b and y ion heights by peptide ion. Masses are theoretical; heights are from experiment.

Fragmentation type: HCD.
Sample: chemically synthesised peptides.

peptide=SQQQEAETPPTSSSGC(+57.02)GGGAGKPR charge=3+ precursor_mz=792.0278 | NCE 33
175.119	9	y1
216.098	164	b2
272.172	67	y2
344.156	78	b3
350.198	8	y8++
400.267	6	y3
430.214	8	y9++
457.288	26	y4
458.725	13	y10++
472.215	34	b4
502.241	15	y11++
528.325	7	y5
545.757	11	y12++
585.347	16	y6
589.273	19	y13++
601.258	31	b5
639.796	12	y14++
642.368	18	y7
672.295	17	b6
688.323	103	y15++
699.390	52	y8
736.849	999	y16++
787.373	134	y17++
801.337	6	b7
851.894	21	y18++
859.420	31	y9
887.413	63	y19++
902.385	14	b8
916.442	51	y10
951.934	40	y20++
999.438	6	b9
1003.474	43	y11
1015.963	17	y21++
1079.993	13	y22++
1090.506	37	y12
1177.538	39	y13
1278.586	20	y14
1375.638	70	y15
1472.691	100	y16
1573.739	11	y17

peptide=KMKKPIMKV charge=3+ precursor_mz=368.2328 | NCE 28
118.086	269	y1
246.181	458	y2
258.670	41	b4++
260.143	999	b2
294.183	699	y5++
307.196	36	b5++
358.230	47	y6++
363.738	63	b6++
377.222	506	y3
388.238	347	b3
422.278	169	y7++
429.259	258	b7++
487.798	542	y8++
490.306	268	y4
493.306	118	b8++
516.333	155	b4
587.359	649	y5
613.385	12	b5
715.453	258	y6
726.469	149	b6
843.548	67	y7
857.510	143	b7

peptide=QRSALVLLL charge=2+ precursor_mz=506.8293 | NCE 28
132.102	109	y1
245.186	297	y2
328.198	80	b6++
384.740	124	b7++
441.282	24	b8++
556.320	75	b5
655.389	471	b6
768.473	999	b7
881.557	105	b8

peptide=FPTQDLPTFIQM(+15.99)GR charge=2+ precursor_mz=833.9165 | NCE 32
175.119	120	y1
245.128	175	b2
346.176	92	b3
507.234	97	y4
589.262	224	b5
620.318	84	y5
702.346	92	b6
760.382	100	y13++
767.387	56	y6
868.435	106	y7
965.487	999	y8
1078.571	169	y9
1193.598	171	y10
1321.657	97	y11
1422.705	247	y12

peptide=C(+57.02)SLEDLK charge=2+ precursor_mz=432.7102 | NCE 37
147.113	836	y1
248.070	175	b2
260.197	999	y2
361.154	72	b3
375.224	151	y3
490.197	11	b4
504.266	186	y4
605.224	11	b5
617.350	121	y5
704.383	112	y6

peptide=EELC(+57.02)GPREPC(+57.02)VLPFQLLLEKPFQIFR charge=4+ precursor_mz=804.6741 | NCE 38
175.119	165	y1
218.139	38	y3++
259.092	432	b2
322.187	80	y2
372.177	57	b3
404.229	60	y6++
435.271	37	y3
468.277	101	y7++
563.330	60	y4
589.340	53	y9++
592.678	35	y14+++
614.758	63	b10++
645.882	76	y10++
702.424	78	y11++
710.398	78	y5
766.453	106	y12++
807.451	999	y6
839.988	69	y13++
888.514	368	y14++
895.496	45	y22+++
935.546	430	y7
971.425	81	b8
1064.589	426	y8
1177.673	504	y9
1228.509	60	b10
1290.757	313	y10
1327.577	53	b11
1403.841	161	y11
1440.661	57	b12

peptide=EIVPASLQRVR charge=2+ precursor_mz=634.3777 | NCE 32
175.119	232	y1
243.134	578	b2
274.187	41	y2
336.219	8	y5++
342.202	54	b3
379.735	26	y6++
415.254	11	y7++
430.288	12	y3
439.255	8	b4
463.780	999	y8++
513.314	317	y9++
558.347	21	y4
569.856	214	y10++
597.324	28	b6
671.431	19	y5
758.463	45	y6
829.500	51	y7
926.553	750	y8
994.568	44	b9
1025.621	70	y9
1093.636	66	b10

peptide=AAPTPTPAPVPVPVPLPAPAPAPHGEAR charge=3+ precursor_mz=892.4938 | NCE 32
143.081	17	b2
175.119	38	y1
240.134	71	b3
246.156	74	y2
285.143	16	y5++
333.670	146	y6++
341.182	76	b4
417.714	502	y8++
432.220	53	y4
438.235	24	b5
453.233	73	y9++
501.759	704	y10++
537.278	87	y11++
539.282	57	b6
585.804	477	y12++
636.335	24	b7
642.346	47	y13++
666.332	217	y6
690.873	155	y14++
707.372	62	b8
737.369	40	y7
788.933	57	y16++
834.422	576	y8
886.994	54	y18++
903.493	270	b10
905.459	102	y9
985.055	29	y20++
1000.546	15	b11
1002.512	850	y10
1069.099	59	y22++
1073.549	133	y11
1099.615	367	b12
1168.150	47	y24++
1170.601	999	y12
1283.686	61	y13
1295.736	252	b14
1380.738	330	y14
1479.807	19	y15
1505.873	65	b16
1576.859	105	y16
1673.963	12	b18
1772.981	45	y18

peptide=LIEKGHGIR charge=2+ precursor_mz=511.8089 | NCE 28
175.119	456	y1
227.175	362	b2
334.204	101	y6++
345.224	108	y3
356.218	103	b3
398.725	484	y7++
455.267	400	y8++
482.283	99	y4
539.305	566	y5
667.400	336	y6
796.442	999	y7

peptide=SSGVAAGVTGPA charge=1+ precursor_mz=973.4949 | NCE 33
175.071	15	b2
187.108	999	y2
232.093	106	b3
244.129	606	y3
331.161	244	b4
345.177	501	y4
402.198	260	b5
444.245	59	y5
473.235	210	b6
501.267	88	y6
530.257	483	b7
572.304	93	y7
629.325	201	b8
643.341	47	y8
730.373	75	b9
787.394	52	b10
799.431	8	y10

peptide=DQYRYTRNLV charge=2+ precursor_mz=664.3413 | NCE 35
118.086	34	y1
231.170	49	y2
244.093	278	b2
407.156	18	b3
461.267	17	y7++
492.238	190	b7++
501.314	40	y4
542.799	56	y8++
549.260	137	b8++
563.257	69	b4
602.362	93	y5
605.802	55	b9++
606.828	999	y9++
726.321	24	b5
765.425	186	y6
827.368	33	b6
983.469	8	b7